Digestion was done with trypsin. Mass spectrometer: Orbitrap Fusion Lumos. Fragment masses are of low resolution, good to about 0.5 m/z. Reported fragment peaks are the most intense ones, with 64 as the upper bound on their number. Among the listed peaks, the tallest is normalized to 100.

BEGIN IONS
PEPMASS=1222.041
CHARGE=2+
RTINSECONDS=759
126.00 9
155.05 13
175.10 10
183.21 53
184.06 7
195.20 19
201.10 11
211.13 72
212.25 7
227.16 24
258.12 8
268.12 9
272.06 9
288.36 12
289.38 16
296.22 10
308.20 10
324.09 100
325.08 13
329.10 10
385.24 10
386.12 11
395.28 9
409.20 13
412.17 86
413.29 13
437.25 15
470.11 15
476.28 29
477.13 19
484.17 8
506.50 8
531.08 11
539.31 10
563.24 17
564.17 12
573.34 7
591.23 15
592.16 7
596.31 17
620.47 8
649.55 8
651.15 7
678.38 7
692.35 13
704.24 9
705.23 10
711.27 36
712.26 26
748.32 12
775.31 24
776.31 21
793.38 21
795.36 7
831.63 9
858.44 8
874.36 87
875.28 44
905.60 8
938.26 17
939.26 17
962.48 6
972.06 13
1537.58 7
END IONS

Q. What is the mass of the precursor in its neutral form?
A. In daltons, 2442.067, from (m/z − 1.00728) × 2.

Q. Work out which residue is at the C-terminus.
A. R, that is, arginine.

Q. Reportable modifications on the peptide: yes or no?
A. Yes; oxidation on M19.

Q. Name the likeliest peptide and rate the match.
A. LPPEPGLSDSYSFDYPSDM(ox)GPR 98%

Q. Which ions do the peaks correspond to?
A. y_1 175.10 | a_2 183.21 | b_2 211.13 | y_2 272.06 | b_3 308.20 | y_3 329.10 | a_4 409.20 | b_4 437.25 | y_4 476.28 | a_6 563.24 | b_6-H2O 573.34 | y_5 or b_6 591.23 | y_6 678.38 | b_7 704.24 | y_7 775.31 | y_8 938.26 | y_13 1537.58

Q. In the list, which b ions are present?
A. b2, b3, b4 and b7.

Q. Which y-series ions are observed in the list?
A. y1, y2, y3, y4, y6, y7, y8 and y13.

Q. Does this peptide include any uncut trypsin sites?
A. The peptide contains none.